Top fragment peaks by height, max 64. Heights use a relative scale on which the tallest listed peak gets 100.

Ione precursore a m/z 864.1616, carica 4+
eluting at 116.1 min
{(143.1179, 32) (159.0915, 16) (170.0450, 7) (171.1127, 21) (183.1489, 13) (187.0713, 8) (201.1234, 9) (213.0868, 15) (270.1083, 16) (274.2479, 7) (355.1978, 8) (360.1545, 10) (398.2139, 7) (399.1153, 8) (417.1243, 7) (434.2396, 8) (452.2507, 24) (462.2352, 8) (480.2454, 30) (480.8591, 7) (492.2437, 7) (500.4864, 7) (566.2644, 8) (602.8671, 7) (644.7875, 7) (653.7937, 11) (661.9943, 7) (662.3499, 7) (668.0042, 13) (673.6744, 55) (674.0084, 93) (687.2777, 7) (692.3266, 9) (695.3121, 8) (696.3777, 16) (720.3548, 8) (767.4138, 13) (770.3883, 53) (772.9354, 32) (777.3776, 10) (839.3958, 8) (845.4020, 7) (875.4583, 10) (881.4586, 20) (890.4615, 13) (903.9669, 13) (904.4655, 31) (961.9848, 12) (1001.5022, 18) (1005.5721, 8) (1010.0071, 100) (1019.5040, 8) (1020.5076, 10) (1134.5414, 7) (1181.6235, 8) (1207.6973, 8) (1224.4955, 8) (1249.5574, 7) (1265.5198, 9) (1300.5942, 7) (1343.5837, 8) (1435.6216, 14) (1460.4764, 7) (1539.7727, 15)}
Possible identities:
1) AVTDKFDLEDDGEPDGPIPDFWLNALANHNK, confident, 99%
Modified residues: none
Chemical formula: C154H225N39O52
Mass error: +0.4 ppm
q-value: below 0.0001
From protein: Chloroplast nucleosome assembly protein-like (cnapl, A2BCY1)
Residues: 137-167
Matched peaks:
* 143.1179 = a2
* 159.0915 = immonium W
* 171.1127 = b2
* 187.0713 = GE internal
* 201.1234 = VT internal
* 213.0868 = PD internal
* 270.1083 = PDG internal
* 360.1545 = PDF internal
* 398.2139 = y3
* 417.1243 = EDDG internal
* 480.2454 = PDGPI internal
* 492.2437 = TDKF internal
* 566.2644 = y5-NH3
* 644.7875 = b12-H2O²⁺
* 653.7937 = b12²⁺
* 662.3499 = b6
* 673.6744 = y18³⁺
* 674.0084 = y18³⁺ isotope
* 696.3777 = y6
* 767.4138 = y7
* 770.3883 = y13²⁺
* 777.3776 = b7
* 875.4583 = y15²⁺
* 881.4586 = y8
* 890.4615 = b8
* 903.9669 = y16²⁺
* 1001.5022 = b9-H2O
* 1010.0071 = y18²⁺
* 1019.5040 = b9
* 1249.5574 = b11
* 1435.6216 = b13
* 1539.7727 = y13

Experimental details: The biological source of the sample is Chlamydomonas reinhardtii. Sample details: material: soluble secretome of mating gametes; extract: SDS-PAGE gel slice, tryptic digest. The digest was prepared with trypsin. Mass spectrometer: Orbitrap Fusion.